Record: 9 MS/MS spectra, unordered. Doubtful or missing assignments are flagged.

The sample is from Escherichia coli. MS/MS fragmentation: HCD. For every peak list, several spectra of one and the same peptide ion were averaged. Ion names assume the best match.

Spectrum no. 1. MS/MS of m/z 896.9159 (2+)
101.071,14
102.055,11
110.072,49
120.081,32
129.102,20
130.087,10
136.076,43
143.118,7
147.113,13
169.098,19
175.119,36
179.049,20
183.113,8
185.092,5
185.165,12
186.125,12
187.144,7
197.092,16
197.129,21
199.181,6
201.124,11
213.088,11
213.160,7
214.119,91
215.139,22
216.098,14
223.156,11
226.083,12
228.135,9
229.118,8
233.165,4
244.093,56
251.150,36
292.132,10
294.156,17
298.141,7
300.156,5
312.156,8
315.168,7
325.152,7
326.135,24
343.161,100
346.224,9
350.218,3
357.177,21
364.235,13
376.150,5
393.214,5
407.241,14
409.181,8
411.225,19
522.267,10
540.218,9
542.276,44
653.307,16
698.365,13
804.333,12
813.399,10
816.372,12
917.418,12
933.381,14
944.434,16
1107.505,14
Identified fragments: Imm-E 102.055 | Imm-H 110.072 | Imm-Y 136.076 | y1 179.049 | a2 186.125 | b2-17 197.092 | b2 214.119 | int NE-28 216.098 | int HL-28 223.156 | int NE-18 226.083 | int NE 244.093 | int HL 251.150 | y2 292.132 | int GVH 294.156 | a3 315.168 | b3-18 325.152 | b3-17 326.135 | b3 343.161 | int VHL 350.218 | int NEI 357.177 | int HLI 364.235 | int GVHL 407.241 | int DGVH 409.181 | y4 542.276 | y6 698.365 | y7 813.399 | y8 944.434 | y9 1107.505
Best candidate: VNEIETYMDGVHLIC[+57.0215]
How sure: confident
Theoretical neutral mass: 1791.8172 Da; From protein: PTS system galactitol-specific EIIB component (gatB, P37188); Position in protein: 41-55; Organism: Escherichia coli

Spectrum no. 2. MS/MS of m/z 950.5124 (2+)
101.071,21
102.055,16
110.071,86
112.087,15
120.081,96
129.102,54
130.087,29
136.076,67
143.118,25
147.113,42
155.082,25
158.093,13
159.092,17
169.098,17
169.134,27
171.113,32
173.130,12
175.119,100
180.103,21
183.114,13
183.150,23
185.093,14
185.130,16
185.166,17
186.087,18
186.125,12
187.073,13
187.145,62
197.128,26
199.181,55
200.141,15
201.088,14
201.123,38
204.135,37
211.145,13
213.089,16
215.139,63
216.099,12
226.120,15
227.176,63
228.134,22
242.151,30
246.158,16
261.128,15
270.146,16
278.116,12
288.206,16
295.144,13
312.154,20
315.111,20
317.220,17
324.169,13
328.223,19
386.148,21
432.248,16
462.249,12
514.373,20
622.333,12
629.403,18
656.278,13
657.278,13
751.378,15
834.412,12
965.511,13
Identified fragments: Imm-Q 101.071 | Imm-E 102.055 | Imm-H 110.071 | y1-18 129.102 | y1-17 130.087 | Imm-Y 136.076 | y1 147.113 | b2-18 169.098 | y2-18 186.125 | y2 204.135 | y3 317.220 | b3 324.169 | int TIL 328.223 | y4 432.248 | b6 622.333 | b7 751.378 | b8-18 834.412 | b9 965.511
Best candidate: VSHGQLETILNYIDIGK
How sure: confident
Theoretical neutral mass: 1899.0102 Da; From protein: Aldehyde dehydrogenase B (aldB, P37685); Position in protein: 350-366; Organism: Escherichia coli

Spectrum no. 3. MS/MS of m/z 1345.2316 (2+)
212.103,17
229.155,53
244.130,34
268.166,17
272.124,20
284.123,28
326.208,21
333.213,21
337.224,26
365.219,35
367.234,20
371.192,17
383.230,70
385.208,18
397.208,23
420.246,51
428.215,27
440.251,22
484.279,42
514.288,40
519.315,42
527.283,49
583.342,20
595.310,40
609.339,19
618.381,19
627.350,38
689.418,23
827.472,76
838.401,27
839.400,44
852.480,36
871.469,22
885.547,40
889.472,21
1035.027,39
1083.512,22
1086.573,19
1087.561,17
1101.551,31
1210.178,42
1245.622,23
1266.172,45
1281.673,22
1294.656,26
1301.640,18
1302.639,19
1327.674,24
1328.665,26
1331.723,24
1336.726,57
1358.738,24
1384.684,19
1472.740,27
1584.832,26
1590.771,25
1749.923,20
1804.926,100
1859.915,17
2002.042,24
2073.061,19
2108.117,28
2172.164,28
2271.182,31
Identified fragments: y2-17 229.155 | a3 244.130 | int PVA 268.166 | b3 272.124 | int PEG 284.123 | y3 333.213 | int PVAV 367.234 | b4 371.192 | int GDVL 385.208 | y4 420.246 | b5 484.279 | y5 519.315 | b6 583.342 | y6 618.381 | y7 689.418 | y9 885.547 | y13 1331.723 | precursor-17(2+) 1336.726 | b14 1358.738 | b16 1584.832 | b18 1804.926
Best candidate: VGDVLVTSGLGGRFPEGYPVAVVSSVK
How sure: fairly confident
Theoretical neutral mass: 2688.4487 Da; From protein: Cell shape-determining protein MreC (mreC, P16926); Position in protein: 216-242; Organism: Escherichia coli

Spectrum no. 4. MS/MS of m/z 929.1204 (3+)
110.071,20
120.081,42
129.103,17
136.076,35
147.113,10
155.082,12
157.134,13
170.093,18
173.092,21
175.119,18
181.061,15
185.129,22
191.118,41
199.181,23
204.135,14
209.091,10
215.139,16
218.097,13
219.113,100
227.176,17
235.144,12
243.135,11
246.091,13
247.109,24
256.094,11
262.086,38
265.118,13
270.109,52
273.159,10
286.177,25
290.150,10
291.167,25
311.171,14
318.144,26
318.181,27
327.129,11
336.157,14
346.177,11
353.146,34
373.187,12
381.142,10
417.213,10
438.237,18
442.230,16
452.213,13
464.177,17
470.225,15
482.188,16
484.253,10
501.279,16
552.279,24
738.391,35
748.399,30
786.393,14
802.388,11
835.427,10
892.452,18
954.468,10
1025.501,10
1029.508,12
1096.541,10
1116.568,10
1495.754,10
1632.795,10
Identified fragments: Imm-F 120.081 | y1-18 129.103 | Imm-Y 136.076 | y1 147.113 | y2 204.135 | y3-18 273.159 | y3 291.167 | y4 438.237 | y5 552.279
Best candidate: VLSGDPTGYGAATSRFFTIYENFSGK
How sure: tentative

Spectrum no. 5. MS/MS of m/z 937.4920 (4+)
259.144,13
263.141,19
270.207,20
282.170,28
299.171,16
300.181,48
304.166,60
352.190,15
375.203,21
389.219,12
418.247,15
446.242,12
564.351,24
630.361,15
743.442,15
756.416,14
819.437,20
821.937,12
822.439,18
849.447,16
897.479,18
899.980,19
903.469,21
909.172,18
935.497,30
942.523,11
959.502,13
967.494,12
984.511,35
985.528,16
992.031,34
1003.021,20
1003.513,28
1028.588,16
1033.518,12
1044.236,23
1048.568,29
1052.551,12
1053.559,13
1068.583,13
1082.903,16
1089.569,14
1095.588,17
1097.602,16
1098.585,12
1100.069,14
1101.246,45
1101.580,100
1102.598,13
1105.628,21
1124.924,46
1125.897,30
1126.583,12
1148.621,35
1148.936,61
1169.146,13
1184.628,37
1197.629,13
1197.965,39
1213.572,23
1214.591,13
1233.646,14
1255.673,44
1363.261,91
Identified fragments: b4 389.219 | a5 418.247 | b5 446.242 | y4 564.351 | int PYKQI 630.361 | int PYKQII 743.442 | y14(2+) 756.416 | y16(2+) 849.447 | y7 897.479 | y17(2+) 899.980 | y25(3+) 909.172 | y18(2+) 935.497 | y8-17 967.494 | y8 984.511 | y8 M+1 985.528 | y19(2+) 992.031 | y20(2+) 1048.568 | y9 1097.602 | y30(3+) 1101.246 | y30(3+) M+1 1101.580 | y22(2+) 1169.146 | y10 1184.628 | y11 1255.673 | y25(2+) 1363.261
Best candidate: VFAAGDC[+57.0215]TTVPYKQIIIATGEGAKASLSAFDYLIR
How sure: confident
Theoretical neutral mass: 3745.9389 Da; From protein: Alkyl hydroperoxide reductase subunit F (ahpF, P35340); Position in protein: 483-517; Organism: Escherichia coli

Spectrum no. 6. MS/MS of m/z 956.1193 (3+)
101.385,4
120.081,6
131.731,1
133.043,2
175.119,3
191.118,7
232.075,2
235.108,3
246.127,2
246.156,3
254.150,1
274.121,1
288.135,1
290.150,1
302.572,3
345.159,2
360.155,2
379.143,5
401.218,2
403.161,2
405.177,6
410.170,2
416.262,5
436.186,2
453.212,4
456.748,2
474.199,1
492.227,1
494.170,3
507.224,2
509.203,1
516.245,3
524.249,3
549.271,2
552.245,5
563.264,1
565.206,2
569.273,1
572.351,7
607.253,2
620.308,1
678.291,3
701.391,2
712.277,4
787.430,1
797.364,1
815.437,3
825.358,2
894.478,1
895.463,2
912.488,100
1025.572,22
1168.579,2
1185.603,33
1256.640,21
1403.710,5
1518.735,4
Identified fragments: Imm-F 120.081 | Imm-C(cam) 133.043 | y1 175.119 | int AC[+57.0215] 232.075 | int C[+57.0215]L-28 246.127 | y2 246.156 | int C[+57.0215]L 274.121 | int AC[+57.0215]L 345.159 | int FAC[+57.0215] 379.143 | int FDF 410.170 | y4 416.262 | y9(2+) 456.748 | int FAC[+57.0215]L 492.227 | int DFAC[+57.0215] 494.170 | y6 572.351 | y12-17(2+) 620.308 | y7 701.391 | y8 815.437 | y9-18 894.478 | y9-17 895.463 | y9 912.488 | y10 1025.572 | y11-17 1168.579 | y11 1185.603 | y12 1256.640 | y13 1403.710 | y14 1518.735
Best candidate: VMM[+15.9949]NVGNPDRAFDFAC[+57.0215]LPNEGVGLAR
How sure: tentative
Could also be: VM[+15.9949]MNVGNPDRAFDFAC[+57.0215]LPNEGVGLAR (doubtful)
The site of the modification is ambiguous.
From protein: Phosphoenolpyruvate synthase (ppsA, P23538); Position in protein: 486-511; Organism: Escherichia coli

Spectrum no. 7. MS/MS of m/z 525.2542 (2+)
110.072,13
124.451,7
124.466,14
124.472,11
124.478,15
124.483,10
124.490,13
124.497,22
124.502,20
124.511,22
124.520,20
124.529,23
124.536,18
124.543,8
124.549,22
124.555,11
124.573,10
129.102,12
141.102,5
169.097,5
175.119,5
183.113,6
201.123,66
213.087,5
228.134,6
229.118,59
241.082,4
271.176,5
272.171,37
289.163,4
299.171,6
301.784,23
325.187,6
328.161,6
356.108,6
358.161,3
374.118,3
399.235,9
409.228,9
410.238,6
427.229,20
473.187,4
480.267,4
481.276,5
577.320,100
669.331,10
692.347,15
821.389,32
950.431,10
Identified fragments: Imm-H 110.072 | int PA-28 141.102 | int PA 169.097 | y1 175.119 | a2 201.123 | int DP 213.087 | b2 229.118 | y2 272.171 | y5(2+) 289.163 | int EED-18 356.108 | b3 358.161 | int EED 374.118 | y3 409.228 | b4 473.187 | y4 480.267 | y5 577.320 | y6 692.347 | y7 821.389 | y8 950.431
Best candidate: VEEDPAHPR
How sure: confident
Theoretical neutral mass: 1048.4938 Da; From protein: DNA-binding dual transcriptional regulator OmpR (ompR, P0AA16); Position in protein: 212-220; Organism: Escherichia coli

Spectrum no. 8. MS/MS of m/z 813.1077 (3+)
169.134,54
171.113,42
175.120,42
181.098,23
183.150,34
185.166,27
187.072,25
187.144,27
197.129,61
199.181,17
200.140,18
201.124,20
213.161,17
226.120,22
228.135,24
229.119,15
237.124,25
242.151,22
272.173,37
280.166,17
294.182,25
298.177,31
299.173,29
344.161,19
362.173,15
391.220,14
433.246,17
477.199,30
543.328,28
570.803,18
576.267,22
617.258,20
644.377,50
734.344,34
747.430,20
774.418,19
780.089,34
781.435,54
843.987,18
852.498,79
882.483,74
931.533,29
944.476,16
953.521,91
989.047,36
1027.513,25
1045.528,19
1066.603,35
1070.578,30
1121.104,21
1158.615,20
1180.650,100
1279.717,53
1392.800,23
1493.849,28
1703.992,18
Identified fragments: a2 169.134 | y1 175.120 | int LV-28 185.166 | b2 197.129 | int NL-28 200.140 | int LV 213.161 | int NL 228.135 | y2 272.173 | b3-18 280.166 | b3 298.177 | int NLA 299.173 | int PTY-18 344.161 | int PTY 362.173 | y7(2+) 391.220 | int PTYN[+0.9840] 477.199 | y5 543.328 | b5 576.267 | y6 644.377 | b7 734.344 | y14(2+) 747.430 | y22(3+) 780.089 | y7 781.435 | y16-17(2+) 843.987 | y16(2+) 852.498 | y8 882.483 | y18(2+) 931.533 | b9 944.476 | y9 953.521 | y19(2+) 989.047 | b10-18 1027.513 | b10 1045.528 | y10 1066.603 | y20(2+) 1070.578 | y21(2+) 1121.104 | b11 1158.615 | y11 1180.650 | y12 1279.717 | y13 1392.800 | y14 1493.849 | y16 1703.992
Best candidate: VPTYN[+0.9840]GTPITLVNLATHTSALPR
How sure: confident
Theoretical neutral mass: 2436.3013 Da; From protein: D-alanyl-D-alanine-carboxypeptidase/endopeptidase AmpH (ampH, P0AD70); Position in protein: 122-144; Organism: Escherichia coli

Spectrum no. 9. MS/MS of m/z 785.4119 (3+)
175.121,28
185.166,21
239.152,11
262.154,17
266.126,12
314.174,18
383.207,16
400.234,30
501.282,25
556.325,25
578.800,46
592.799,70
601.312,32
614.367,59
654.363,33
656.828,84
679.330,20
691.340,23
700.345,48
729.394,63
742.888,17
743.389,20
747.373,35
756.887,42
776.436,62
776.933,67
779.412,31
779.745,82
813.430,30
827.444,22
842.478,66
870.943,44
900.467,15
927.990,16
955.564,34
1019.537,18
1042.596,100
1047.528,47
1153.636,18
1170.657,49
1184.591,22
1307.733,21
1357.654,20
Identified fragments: y1 175.121 | b2-17 239.152 | int HQ 266.126 | y3-17 383.207 | y3 400.234 | y4 501.282 | b5 556.325 | b11(2+) 592.799 | y5 614.367 | y11(2+) 654.363 | b12(2+) 656.828 | b13-18(2+) 691.340 | b13(2+) 700.345 | y6 729.394 | b14(2+) 756.887 | precursor-18(3+) 779.412 | precursor-17(3+) 779.745 | b15(2+) 813.430 | b8 827.444 | y7 842.478 | b16(2+) 870.943 | y8 955.564 | a10 1019.537 | y9 1042.596 | b10 1047.528 | y10-17 1153.636 | y10 1170.657 | b11 1184.591
Best candidate: VRKGDAAEGYHQSLIDITPQR
How sure: confident
Theoretical neutral mass: 2353.2139 Da; From protein: Lipopolysaccharide heptosyltransferase 2 (waaF, P37692); Position in protein: 314-334; Organism: Escherichia coli